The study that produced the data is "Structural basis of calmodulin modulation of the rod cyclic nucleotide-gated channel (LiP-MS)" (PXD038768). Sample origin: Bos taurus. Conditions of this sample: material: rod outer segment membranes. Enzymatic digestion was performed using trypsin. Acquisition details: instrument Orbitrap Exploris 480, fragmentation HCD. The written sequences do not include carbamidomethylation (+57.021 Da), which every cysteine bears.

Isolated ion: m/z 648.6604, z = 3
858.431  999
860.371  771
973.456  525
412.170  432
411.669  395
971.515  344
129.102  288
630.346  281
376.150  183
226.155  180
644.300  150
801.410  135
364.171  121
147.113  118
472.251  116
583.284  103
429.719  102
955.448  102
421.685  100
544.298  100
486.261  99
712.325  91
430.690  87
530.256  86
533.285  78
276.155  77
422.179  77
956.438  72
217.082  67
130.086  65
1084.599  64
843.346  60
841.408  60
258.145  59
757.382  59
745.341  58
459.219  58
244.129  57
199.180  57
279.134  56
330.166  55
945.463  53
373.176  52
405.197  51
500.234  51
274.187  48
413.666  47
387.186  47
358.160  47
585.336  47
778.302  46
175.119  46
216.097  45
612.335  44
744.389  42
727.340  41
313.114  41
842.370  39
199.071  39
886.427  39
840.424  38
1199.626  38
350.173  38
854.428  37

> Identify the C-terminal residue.
Lysine, written K.

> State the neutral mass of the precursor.
Multiplying (m/z − 1.00728) by 3 gives a neutral mass of 1942.959 Da.

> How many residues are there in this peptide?
Residues: 19.

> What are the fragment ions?
147.113 [y1], 276.155 [y2], 405.197 [y3], 630.346 [y5], 744.389 [y6], 801.410 [y7], 858.431 [y8], 429.719 [y8^2+], 971.515 [y9], 486.261 [y9^2+], 1084.599 [y10], 1199.626 [y11], 459.219 [b5], 530.256 [b6], 644.300 [b7], 745.341 [b8], 373.176 [b8^2+], 860.371 [b9], 430.690 [b9^2+], 973.456 [b10], 129.102 [y1-H2O], 130.086 [y1-NH3], 258.145 [y2-H2O], 387.186 [y3-H2O], 612.335 [y5-H2O], 840.424 [y8-H2O], 841.408 [y8-NH3], 727.340 [b8-H2O], 364.171 [b8-H2O^2+], 842.370 [b9-H2O], 843.346 [b9-NH3], 421.685 [b9-H2O^2+], 422.179 [b9-NH3^2+], 955.448 [b10-H2O], 956.438 [b10-NH3], 945.463 [a10], 199.071 [TD-H2O internal], 216.097 [NT internal], 217.082 [TD internal], 226.155 [PK internal], 330.166 [TDL internal]

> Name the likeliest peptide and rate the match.
KGASDANTDLIGGNPKEEK
Match confidence: 99%
Not ruled out: none found

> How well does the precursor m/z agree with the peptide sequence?
Expected m/z 648.6605; deviation -0.1 ppm.

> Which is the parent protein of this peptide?
Monocarboxylate transporter 1 (SLC16A1, Q3MHW6), residues 224 to 242.

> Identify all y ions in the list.
y1, y2, y3, y5, y6, y7, y8, y9, y10 and y11.